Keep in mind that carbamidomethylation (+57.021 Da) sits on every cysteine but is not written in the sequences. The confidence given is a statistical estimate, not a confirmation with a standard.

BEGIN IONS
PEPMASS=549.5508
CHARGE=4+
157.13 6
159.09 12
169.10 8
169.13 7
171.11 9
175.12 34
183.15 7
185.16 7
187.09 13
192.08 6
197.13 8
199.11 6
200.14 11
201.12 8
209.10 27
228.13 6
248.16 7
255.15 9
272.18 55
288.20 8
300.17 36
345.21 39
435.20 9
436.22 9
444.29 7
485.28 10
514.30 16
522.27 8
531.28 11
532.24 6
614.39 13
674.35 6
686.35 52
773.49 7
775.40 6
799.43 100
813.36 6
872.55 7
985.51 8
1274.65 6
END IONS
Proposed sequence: AHPELAEEVAHQLGVGLVPTK (prob. 90%)
Molecular formula: C98H159N27O30; Calculated monoisotopic mass: 2194.1746 Da; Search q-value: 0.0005; Neutral mass: 2194.174 Da; Stretches of unproven order: A1-H2, P3-E4, L5-V15, G16-L17, T20-K21
Fragment ions:
248.16 → y2 +TK
345.21 → y3 +P
444.29 → y4 +V
614.39 → y6 +GL
209.10 → b2 +AH
435.20 → b4 +PE

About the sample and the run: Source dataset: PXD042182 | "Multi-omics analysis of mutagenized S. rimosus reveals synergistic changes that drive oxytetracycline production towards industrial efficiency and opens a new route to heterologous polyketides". Sample source (organism): Streptomyces rimosus subsp. rimosus. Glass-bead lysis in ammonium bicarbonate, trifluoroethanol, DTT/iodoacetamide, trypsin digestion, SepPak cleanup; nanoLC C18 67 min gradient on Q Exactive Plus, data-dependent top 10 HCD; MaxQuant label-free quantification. The sample: material: cells. Enzymatic digestion was performed using trypsin. Where isotope peaks gave a fragment's charge, it was converted to its singly charged m/z.